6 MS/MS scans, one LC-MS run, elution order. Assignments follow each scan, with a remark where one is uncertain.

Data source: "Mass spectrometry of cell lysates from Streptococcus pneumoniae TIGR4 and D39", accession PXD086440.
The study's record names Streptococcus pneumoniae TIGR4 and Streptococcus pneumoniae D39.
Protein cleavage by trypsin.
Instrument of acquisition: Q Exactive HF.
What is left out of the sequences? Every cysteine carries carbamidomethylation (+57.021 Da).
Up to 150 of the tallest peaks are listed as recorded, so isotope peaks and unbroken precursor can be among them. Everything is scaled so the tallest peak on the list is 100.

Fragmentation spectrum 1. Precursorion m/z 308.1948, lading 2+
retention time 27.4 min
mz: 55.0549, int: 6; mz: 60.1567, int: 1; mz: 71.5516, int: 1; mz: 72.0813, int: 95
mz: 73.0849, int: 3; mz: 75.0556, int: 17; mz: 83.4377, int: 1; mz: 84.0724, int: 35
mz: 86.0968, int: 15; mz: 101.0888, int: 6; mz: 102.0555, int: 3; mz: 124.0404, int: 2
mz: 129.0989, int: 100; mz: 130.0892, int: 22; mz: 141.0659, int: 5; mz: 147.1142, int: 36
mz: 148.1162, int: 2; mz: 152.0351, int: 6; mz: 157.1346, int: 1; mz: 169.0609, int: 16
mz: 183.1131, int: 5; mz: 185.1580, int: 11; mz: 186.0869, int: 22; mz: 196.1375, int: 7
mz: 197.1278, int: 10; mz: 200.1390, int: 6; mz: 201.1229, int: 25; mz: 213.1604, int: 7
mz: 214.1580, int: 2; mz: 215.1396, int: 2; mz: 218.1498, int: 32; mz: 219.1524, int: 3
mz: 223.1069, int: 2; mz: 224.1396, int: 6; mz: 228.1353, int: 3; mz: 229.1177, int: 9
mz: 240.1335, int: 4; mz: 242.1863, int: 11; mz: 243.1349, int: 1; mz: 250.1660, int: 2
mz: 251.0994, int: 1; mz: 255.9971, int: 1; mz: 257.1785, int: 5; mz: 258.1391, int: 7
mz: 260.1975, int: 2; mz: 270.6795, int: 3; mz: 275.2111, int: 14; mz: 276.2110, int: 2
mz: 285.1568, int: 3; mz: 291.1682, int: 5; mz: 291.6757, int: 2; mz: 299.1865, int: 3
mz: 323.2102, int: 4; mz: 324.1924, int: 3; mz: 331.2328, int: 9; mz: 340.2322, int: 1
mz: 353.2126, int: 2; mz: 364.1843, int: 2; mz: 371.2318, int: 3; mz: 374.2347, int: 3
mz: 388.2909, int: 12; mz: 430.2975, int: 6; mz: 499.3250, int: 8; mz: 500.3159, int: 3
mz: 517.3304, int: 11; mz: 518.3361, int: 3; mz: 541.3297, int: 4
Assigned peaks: 86.0968 immonium L/I; 130.0892 y1-NH3; 147.1142 y1; 148.1162 y1 iso1; 200.1390 a3; 201.1229 y2-NH3; 218.1498 y2; 219.1524 y2 iso1; 228.1353 b3; 285.1568 b4; 299.1865 p-H2O++; 331.2328 y3; 371.2318 y4-NH3; 541.3297 y6-NH3
Best match: GGIGLAK [0.30]

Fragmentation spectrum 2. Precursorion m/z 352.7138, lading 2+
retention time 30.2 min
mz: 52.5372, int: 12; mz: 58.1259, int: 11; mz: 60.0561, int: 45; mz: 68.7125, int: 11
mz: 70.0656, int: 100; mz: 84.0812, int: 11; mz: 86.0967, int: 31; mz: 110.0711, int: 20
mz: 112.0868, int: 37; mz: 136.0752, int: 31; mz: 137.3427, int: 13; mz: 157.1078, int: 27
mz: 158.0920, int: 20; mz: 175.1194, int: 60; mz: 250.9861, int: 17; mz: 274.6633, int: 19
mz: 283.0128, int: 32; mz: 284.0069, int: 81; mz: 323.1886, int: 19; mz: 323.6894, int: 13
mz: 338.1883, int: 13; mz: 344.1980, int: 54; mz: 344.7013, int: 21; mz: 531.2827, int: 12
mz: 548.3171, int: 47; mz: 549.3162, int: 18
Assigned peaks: nothing assigned
Best match: no confident match

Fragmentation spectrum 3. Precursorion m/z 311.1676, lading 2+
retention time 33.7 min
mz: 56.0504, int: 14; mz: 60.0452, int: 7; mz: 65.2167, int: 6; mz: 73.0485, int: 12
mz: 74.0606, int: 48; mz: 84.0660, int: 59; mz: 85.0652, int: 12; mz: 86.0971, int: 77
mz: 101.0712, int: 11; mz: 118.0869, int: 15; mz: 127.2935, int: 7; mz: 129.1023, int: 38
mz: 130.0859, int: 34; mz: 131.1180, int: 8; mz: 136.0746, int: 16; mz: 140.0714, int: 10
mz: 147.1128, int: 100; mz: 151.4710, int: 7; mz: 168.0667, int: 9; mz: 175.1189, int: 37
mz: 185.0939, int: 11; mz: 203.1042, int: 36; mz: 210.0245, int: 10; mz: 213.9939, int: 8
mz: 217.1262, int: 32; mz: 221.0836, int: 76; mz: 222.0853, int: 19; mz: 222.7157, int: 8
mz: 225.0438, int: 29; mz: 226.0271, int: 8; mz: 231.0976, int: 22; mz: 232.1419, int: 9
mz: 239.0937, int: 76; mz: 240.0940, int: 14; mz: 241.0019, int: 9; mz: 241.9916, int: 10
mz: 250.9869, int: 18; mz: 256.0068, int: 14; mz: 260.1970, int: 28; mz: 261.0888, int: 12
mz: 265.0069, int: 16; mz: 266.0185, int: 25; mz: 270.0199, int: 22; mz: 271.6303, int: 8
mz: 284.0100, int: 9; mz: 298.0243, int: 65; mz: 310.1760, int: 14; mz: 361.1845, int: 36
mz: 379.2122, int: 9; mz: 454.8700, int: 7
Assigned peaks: nothing assigned
Best match: none found

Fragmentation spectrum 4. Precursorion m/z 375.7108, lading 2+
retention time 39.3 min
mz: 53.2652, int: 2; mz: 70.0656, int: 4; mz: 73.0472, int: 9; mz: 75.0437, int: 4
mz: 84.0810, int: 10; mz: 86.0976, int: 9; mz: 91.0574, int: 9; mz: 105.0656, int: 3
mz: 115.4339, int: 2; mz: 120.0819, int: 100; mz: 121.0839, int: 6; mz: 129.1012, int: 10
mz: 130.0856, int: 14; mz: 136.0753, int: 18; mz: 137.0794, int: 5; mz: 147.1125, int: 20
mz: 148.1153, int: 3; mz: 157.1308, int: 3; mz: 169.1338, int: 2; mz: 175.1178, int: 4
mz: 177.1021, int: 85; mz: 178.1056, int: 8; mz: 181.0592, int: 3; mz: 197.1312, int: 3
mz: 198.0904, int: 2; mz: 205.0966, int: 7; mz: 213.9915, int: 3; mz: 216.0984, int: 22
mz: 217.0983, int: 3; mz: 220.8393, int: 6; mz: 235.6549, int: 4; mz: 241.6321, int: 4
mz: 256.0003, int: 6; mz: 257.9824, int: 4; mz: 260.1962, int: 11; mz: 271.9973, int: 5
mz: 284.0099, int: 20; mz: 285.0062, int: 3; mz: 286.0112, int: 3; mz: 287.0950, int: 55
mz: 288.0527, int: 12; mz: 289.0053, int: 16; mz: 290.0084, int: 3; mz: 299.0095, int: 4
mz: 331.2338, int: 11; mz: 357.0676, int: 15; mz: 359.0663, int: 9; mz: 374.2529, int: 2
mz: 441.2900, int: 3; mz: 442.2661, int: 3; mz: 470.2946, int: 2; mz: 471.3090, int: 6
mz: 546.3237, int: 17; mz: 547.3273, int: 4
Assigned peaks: 84.0810 immonium K-NH3; 86.0976 immonium L/I; 120.0819 immonium F; 121.0839 immonium F iso1; 129.1012 y1-H2O; 130.0856 y1-NH3; 147.1125 y1; 148.1153 y1 iso1; 177.1021 a2; 178.1056 a2 iso1; 205.0966 b2; 216.0984 SQ internal; 260.1962 y2; 331.2338 y3; 442.2661 y4-NH3; 546.3237 y5; 547.3273 y5 iso1
Best match: GFSQAIK [0.50]

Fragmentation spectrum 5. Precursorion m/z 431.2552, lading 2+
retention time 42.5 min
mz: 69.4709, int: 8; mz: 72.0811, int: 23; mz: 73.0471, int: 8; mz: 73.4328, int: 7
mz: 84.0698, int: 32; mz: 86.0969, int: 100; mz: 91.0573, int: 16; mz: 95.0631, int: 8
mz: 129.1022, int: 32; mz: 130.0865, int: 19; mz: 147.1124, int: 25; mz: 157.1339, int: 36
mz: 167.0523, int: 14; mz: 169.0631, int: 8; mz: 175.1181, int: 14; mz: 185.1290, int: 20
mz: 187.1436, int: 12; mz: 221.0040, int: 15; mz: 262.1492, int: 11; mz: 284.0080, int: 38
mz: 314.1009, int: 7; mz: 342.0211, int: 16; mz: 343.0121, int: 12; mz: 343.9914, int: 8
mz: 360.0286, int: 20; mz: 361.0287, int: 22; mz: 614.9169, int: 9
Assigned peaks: nothing assigned
Best match: no reliable match

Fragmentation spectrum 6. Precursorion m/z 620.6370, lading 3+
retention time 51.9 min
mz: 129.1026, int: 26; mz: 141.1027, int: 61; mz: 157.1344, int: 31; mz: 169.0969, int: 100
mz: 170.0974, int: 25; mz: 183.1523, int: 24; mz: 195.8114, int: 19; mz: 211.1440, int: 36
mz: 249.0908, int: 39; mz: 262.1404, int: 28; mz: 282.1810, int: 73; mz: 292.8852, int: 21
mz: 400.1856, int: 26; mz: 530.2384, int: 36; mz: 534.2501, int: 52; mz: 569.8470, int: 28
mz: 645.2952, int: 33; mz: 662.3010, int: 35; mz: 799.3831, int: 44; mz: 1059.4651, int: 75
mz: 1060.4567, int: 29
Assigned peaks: 129.1026 y1-H2O; 141.1027 PA-CO internal; 169.0969 PA internal; 183.1523 a2; 211.1440 b2; 249.0908 M[Oxidation]T internal; 262.1404 y2; 282.1810 b3; 400.1856 y7++; 530.2384 y9++; 534.2501 y5; 645.2952 y6-NH3; 662.3010 y6; 799.3831 y7; 1059.4651 y9
Best match: IPAIM[Oxidation]TASPYHQGTNDK [0.90]
Bond coverage: 7 of 16; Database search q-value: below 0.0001; Organism: Streptococcus pneumoniae